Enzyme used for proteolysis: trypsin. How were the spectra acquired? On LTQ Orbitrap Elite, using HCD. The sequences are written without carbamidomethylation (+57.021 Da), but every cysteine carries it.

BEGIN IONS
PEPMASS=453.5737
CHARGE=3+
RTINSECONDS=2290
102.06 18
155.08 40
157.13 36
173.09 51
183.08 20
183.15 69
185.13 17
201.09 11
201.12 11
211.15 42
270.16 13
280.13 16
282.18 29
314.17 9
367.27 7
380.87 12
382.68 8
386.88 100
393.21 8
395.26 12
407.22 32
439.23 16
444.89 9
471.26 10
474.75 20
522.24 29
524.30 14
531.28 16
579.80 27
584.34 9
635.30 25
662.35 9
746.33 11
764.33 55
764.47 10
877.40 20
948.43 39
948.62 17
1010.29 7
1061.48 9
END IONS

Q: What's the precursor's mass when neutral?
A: From (m/z − 1.00728) × 3 we get 1357.699 Da.

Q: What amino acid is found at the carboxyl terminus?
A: It is lysine (K).

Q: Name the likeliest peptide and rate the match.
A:
1. EAPLAIELDHDK(+8), firm

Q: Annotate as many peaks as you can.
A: 102.06 a1 | 173.09 a2 | 183.08 b2-H2O | 201.09 b2 | 270.16 y2 | 280.13 b3-H2O | 282.18 internal APL | 314.17 internal AIE | 382.68 y6++ | 386.88 y10+++ | 393.21 b4-H2O | 395.26 internal PLAI | 407.22 y3 | 439.23 y7++ | 474.75 y8++ | 522.24 y4 | 531.28 y9++ | 579.80 y10++ | 635.30 y5 | 746.33 y6-H2O